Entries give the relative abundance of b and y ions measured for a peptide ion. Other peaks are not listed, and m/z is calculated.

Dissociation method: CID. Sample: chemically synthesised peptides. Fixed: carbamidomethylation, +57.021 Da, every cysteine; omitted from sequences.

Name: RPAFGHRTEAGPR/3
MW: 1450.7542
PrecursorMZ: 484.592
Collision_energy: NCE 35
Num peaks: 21
175.119 4 y_1+
254.161 1 b_2+
272.172 5 y_2+
329.193 3 y_3+
333.677 4 b_6++
393.714 5 y_7++
400.230 31 y_4+
411.728 8 b_7++
462.252 13 b_8++
472.267 28 b_4+
490.755 1 y_9++
526.773 23 b_9++
529.273 10 y_5+
562.291 5 b_10++
564.289 7 y_10++
590.802 27 b_11++
599.807 10 y_11++
630.321 20 y_6+
639.329 20 b_12++
648.334 100 y_12++
666.347 5 b_6+

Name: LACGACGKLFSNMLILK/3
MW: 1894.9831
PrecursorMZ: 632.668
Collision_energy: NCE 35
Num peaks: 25
185.128 2 b_2+
260.197 2 y_2+
345.159 7 b_3+
373.281 2 y_3+
409.744 2 y_7++
466.228 4 b_9++
473.218 2 b_5+
483.278 4 y_8++
486.365 3 y_4+
539.762 4 b_10++
583.278 1 b_11++
617.405 2 y_5+
705.820 1 b_13++
712.394 9 y_12++
731.448 3 y_6+
747.912 4 y_13++
762.362 2 b_14++
776.423 47 y_14++
818.365 15 b_8+
856.438 100 y_15++
875.446 2 b_16++
891.957 20 y_16++
931.449 3 b_9+
965.549 6 y_8+
1078.517 2 b_10+

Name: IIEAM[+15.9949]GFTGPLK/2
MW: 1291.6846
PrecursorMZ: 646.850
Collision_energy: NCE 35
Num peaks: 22
227.175 20 b_2+
356.218 11 b_3+
357.250 8 y_3+
414.271 28 y_4+
427.255 6 b_4+
433.726 2 y_8++
469.244 2 y_9++
515.319 29 y_5+
533.766 28 y_10++
574.291 13 b_5+
590.308 13 y_11++
631.312 3 b_6+
662.387 5 y_6+
719.409 35 y_7+
778.380 10 b_7+
866.444 25 y_8+
879.428 11 b_8+
936.450 5 b_9+
937.481 45 y_9+
1066.524 100 y_10+
1146.586 11 b_11+
1179.608 2 y_11+

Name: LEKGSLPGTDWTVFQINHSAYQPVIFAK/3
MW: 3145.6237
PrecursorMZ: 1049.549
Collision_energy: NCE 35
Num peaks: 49
365.218 2 y_3+
371.229 1 b_3+
478.302 1 y_4+
515.282 4 b_5+
518.795 2 y_9++
592.801 1 b_11++
628.366 14 b_6+
630.840 2 y_11++
643.325 1 b_12++
674.424 8 y_6+
687.862 2 y_12++
725.419 1 b_7+
744.404 2 y_13++
782.441 2 b_8+
802.482 2 y_7+
808.433 3 y_14++
881.967 4 y_15++
883.488 2 b_9+
886.965 3 b_16++
931.502 3 y_16++
943.986 2 b_17++
982.025 2 y_17++
998.515 5 b_10+
1012.515 9 b_18++
1036.583 3 y_9+
1075.065 9 y_18++
1091.550 4 b_20++
1123.615 8 y_10+
1132.579 1 y_19++
1173.082 3 b_21++
1183.102 2 y_20++
1184.595 2 b_11+
1211.613 4 y_21++
1237.111 11 b_22++
1260.140 100 y_22++
1260.674 40 y_11+
1285.642 2 b_12+
1316.682 9 y_23++
1335.172 2 b_24++
1360.198 5 y_24++
1374.716 5 y_12+
1384.711 2 b_13+
1388.708 21 y_25++
1391.714 8 b_25++
1452.756 2 y_26++
1465.248 1 b_26++
1487.801 2 y_13+
1500.766 4 b_27++
1762.927 2 y_15+

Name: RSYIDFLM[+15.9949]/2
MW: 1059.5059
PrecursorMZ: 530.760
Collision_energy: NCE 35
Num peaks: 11
166.053 26 y_1+
279.137 23 y_2+
407.204 2 b_3+
426.206 11 y_3+
448.237 5 b_7++
520.288 18 b_4+
541.233 10 y_4+
635.315 13 b_5+
654.317 2 y_5+
782.383 27 b_6+
895.467 100 b_7+

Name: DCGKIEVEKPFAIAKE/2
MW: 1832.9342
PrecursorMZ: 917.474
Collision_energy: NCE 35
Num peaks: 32
276.065 6 b_2+
333.086 4 b_3+
347.193 11 y_3+
460.277 5 y_4+
461.181 10 b_4+
516.790 1 y_9++
531.314 5 y_5+
574.265 25 b_5+
630.845 1 y_11++
652.321 2 b_11++
678.382 7 y_6+
687.387 11 y_12++
703.308 21 b_6+
744.382 7 b_13++
751.435 7 y_13++
775.435 47 y_7+
779.900 37 b_14++
802.376 31 b_7+
843.948 94 b_15++
859.961 100 y_15++
903.530 36 y_8+
931.419 23 b_8+
1032.572 32 y_9+
1059.514 26 b_9+
1131.641 30 y_10+
1156.567 2 b_10+
1260.683 51 y_11+
1303.635 8 b_11+
1373.767 34 y_12+
1374.672 30 b_12+
1487.756 32 b_13+
1558.793 20 b_14+